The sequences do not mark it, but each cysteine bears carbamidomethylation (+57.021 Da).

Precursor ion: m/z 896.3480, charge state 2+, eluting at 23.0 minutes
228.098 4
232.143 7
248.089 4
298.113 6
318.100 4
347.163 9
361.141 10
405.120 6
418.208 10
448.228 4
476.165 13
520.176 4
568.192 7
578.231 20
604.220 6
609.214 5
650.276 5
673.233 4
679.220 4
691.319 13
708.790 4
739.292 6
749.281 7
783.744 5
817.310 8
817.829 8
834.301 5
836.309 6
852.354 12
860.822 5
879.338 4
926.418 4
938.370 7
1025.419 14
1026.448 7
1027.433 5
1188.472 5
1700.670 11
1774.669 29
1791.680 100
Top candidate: ASSDDQYSSCLCAN[+0.9840]GR (confident)
Modified residues: deamidation on N14 | Formula: C68H106N22O31S2 | Calculated mass: 1790.6836 Da | Precursor mass error: -1.2 ppm | Explained intensity: 62% | Bond coverage: 12 of 15
Peak annotations: b3-H2O (228.098), y2 (232.143), y3 (347.163), b4 (361.141), y4 (418.208), b5 (476.165), y5 (578.231), b6 (604.220), y6 (691.319), b7-H2O (749.281), y14++ (817.310), b8-H2O (836.309), y15++ (860.822), y8 (938.370), y9 (1025.419), y10 (1188.472), parent (1791.680)

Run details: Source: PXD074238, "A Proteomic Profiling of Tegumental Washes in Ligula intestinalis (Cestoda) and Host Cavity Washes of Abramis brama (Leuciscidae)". The sample: extract: PBS wash with protease inhibitors. Proteins were proteolysed with trypsin. The peptides were measured on timsTOF Pro.